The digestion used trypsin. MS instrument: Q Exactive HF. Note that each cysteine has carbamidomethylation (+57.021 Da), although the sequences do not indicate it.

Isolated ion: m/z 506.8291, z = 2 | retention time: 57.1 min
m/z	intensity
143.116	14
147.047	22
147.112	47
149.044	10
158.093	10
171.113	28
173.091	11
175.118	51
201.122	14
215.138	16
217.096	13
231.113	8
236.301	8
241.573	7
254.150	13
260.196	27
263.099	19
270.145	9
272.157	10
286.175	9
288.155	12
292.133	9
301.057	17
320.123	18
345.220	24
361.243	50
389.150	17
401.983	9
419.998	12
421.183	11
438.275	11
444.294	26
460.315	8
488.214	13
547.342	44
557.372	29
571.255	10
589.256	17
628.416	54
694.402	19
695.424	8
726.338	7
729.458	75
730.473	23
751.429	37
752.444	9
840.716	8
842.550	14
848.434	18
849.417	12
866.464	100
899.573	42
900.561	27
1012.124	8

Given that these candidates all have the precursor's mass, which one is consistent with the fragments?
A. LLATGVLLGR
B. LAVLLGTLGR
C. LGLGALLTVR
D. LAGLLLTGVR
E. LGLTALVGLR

E fits best. Counting the matched b and y ions gives 4 for A, 4 for B, 5 for C, 2 for D and 9 for E.

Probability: 99%
Ion assignments:
- 143.116: a(2)
- 158.093: y(1)-NH3
- 171.113: b(2)
- 175.118: y(1)
- 286.175: LTA internal
- 345.220: y(3)
- 438.275: b(5)-H2O
- 444.294: y(4)
- 557.372: y(5)
- 628.416: y(6)
- 729.458: y(7)
- 842.550: y(8)
- 899.573: y(9)